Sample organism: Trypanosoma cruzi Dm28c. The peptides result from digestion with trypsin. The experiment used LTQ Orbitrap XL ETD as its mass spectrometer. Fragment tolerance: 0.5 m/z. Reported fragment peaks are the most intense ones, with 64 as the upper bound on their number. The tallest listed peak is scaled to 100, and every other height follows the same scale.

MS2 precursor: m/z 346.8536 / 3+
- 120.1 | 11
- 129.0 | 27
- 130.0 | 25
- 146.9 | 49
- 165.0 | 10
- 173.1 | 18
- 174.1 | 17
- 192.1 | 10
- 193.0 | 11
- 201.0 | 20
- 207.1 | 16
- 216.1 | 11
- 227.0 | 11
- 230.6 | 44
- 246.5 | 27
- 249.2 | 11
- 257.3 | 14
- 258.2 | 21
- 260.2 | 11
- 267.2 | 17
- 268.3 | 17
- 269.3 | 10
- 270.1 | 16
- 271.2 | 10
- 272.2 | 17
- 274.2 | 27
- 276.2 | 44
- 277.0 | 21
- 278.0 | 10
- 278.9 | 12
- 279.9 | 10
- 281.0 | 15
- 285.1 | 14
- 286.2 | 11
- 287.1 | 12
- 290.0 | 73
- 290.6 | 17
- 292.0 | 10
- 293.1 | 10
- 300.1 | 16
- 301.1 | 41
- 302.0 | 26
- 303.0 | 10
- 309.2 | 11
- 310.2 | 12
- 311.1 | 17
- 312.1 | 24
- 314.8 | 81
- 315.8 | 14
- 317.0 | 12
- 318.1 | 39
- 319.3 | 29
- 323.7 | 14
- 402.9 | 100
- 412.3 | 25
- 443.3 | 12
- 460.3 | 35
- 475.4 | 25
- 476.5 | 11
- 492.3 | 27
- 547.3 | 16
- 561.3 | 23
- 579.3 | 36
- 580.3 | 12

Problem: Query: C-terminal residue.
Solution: Lysine, i.e. K.

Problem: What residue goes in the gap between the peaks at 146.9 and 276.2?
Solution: The interval measures 129.3 and matches glutamate (E), residue mass 129.0.

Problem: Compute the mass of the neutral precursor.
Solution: It comes to 1037.539 Da, via (m/z − 1.00728) × 3.

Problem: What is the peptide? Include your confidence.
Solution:
1) SKFESLAEK | 0.99

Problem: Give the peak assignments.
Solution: y1 +K at 146.9, y2 +E at 276.2, y4 +LA at 460.3, y4 2+ at 230.6, y5 +S at 547.3, y5 2+ at 274.2, y7 2+ +FE at 412.3, y8 3+ +K at 318.1, b2 +SK at 216.1, b5 +FES at 579.3, b5 2+ at 290.0, y2-H2O at 258.2, imm. F at 120.1, b5 M+1 at 580.3

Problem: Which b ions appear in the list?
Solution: b2 and b5.